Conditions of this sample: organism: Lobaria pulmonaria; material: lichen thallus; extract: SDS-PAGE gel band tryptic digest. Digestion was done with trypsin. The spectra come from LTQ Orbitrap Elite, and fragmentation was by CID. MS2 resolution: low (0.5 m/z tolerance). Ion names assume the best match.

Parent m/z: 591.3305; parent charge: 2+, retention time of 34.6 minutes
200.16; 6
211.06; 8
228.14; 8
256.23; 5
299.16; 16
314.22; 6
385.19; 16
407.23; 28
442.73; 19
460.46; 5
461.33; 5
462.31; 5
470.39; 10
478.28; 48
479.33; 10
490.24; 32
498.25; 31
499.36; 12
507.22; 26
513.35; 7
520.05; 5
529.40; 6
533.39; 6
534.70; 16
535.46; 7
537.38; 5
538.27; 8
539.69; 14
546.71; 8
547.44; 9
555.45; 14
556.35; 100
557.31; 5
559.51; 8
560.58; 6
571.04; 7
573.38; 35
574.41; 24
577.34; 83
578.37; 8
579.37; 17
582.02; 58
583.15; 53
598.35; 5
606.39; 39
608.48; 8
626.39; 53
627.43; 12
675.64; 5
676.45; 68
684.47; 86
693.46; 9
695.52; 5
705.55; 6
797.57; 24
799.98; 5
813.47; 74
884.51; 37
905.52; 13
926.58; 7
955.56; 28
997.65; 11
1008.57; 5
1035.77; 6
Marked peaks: 228.14 [a3] | 256.23 [b3] | 314.22 [y6^2] | 385.19 [b4] | 470.39 [a5] | 498.25 [b5] | 499.36 [b5 isotope] | 534.70 [y11^2] | 537.38 [b6-H2O] | 555.45 [b6] | 556.35 [y5] | 557.31 [y5 isotope] | 582.02 [prec-H2O^2] | 598.35 [a7] | 608.48 [b7-H2O] | 626.39 [b7] | 684.47 [y7] | 695.52 [a8] | 705.55 [b8-H2O] | 797.57 [y8] | 926.58 [y9] | 997.65 [y10] | 1035.77 [b11]
Likeliest peptide: LAAELGAPPSQK (prob. 0.99)
Formula: C52H88N14O17; Calculated monoisotopic mass: 1180.6452 Da; Matched intensity: 38%; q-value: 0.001; Observed mass: 1180.646 Da; Order taken from the database: P8-Q11